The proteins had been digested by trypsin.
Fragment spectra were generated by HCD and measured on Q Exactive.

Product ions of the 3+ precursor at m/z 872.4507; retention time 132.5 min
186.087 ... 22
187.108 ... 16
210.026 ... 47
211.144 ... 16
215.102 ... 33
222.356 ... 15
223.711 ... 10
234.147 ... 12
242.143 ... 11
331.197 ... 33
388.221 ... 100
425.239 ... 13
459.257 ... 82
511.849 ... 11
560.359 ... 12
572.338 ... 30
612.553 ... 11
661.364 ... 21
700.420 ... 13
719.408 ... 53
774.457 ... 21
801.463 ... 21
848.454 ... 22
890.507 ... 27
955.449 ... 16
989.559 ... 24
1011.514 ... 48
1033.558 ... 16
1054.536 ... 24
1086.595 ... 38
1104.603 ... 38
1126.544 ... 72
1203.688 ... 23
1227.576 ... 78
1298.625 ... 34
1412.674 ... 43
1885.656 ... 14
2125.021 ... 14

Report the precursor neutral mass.
It comes to 2614.330 Da, via (m/z − 1.00728) × 3.

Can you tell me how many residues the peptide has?
Number of residues: 25.

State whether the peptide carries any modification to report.
No modifications to list.

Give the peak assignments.
388.22 y4, 459.26 y5, 1227.58 y11, 1126.54 y10, 719.41 y7, 1011.51 y9, 1412.67 y13, 1086.60 b11-H2O, 1104.60 b11, 1298.63 y12, 331.20 y3, 215.10 b2, 572.34 y6, 1203.69 b12, 848.45 y8, 186.09 internal-NA, 661.36 b6, 774.46 b7, 187.11 a2, 211.14 internal-PL, 1033.56 b10, 425.24 b4, 234.15 y2

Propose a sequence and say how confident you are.
VDPLVHLSATAVNATDYEFIAGPSK
Probability correct: 0.99
Runners-up: -

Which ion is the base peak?
The signal at m/z 388.221 corresponds to y4, namely the last 4 residues (GPSK), charge 1+.

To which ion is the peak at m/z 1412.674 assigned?
mz=1412.674; ion=y13; description=the last 13 residues (NATDYEFIAGPSK), charge 1+

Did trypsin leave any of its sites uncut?
None.

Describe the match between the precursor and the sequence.
The calculated m/z equals 872.4499; accordingly, the error equals +0.9 ppm.